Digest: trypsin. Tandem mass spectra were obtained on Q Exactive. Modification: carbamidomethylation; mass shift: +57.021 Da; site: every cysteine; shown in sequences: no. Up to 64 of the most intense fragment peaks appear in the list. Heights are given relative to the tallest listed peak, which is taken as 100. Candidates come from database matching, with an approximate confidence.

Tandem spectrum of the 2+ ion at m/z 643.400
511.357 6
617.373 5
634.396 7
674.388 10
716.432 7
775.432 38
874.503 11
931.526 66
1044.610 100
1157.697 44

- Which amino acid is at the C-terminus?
  It is arginine (R).

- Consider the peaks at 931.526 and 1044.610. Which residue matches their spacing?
  The gap equals 113.084 and corresponds to leucine or isoleucine (L/I), which has a residue mass of 113.084.

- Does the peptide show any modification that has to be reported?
  No modifications to list.

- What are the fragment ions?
  511.357 -> b5 | 634.396 -> parent-H2O++ | 674.388 -> y6 | 775.432 -> y7 | 874.503 -> y8 | 931.526 -> y9 | 1044.610 -> y10 | 1157.697 -> y11

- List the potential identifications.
  KLLGVTTLDVAR (confidence 99%)